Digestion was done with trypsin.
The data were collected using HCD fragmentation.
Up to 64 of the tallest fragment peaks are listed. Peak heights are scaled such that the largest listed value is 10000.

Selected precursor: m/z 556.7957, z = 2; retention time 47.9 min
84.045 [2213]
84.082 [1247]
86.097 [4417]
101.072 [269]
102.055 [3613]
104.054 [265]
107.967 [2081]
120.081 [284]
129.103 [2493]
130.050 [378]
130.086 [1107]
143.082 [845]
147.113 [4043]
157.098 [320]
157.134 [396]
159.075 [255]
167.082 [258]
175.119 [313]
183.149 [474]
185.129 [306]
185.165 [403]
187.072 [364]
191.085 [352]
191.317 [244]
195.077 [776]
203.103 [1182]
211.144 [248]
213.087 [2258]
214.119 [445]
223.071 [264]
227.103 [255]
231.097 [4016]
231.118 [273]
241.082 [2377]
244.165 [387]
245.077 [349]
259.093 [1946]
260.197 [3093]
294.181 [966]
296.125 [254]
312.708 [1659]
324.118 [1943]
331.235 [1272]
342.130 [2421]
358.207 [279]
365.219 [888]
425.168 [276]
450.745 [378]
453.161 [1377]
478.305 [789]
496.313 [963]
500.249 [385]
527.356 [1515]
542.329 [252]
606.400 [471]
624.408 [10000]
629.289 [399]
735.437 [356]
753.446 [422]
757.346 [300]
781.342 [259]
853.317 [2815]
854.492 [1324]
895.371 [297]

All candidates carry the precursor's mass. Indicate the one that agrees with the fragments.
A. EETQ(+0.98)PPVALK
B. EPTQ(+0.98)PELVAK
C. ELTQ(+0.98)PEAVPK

Candidate A.

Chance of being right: 99%
Fragment assignments: 84.05 (immonium E-H2O) | 84.08 (immonium K-NH3) | 86.10 (immonium L/I) | 102.06 (a1+) | 129.10 (y1-H2O+) | 130.09 (y1-NH3+) | 147.11 (y1+) | 157.13 (int AL-CO) | 185.13 (int AL) | 227.10 (int Q(+0.98)P) | 231.10 (a2+) | 241.08 (b2-H2O+) | 259.09 (b2+) | 260.20 (y2+) | 294.18 (int PPV) | 312.71 (y6++) | 331.24 (y3+) | 342.13 (b3-H2O+) | 365.22 (int PPVA) | 478.31 (int PPVAL) | 527.36 (y5+) | 624.41 (y6+) | 753.45 (y7+) | 854.49 (y8+)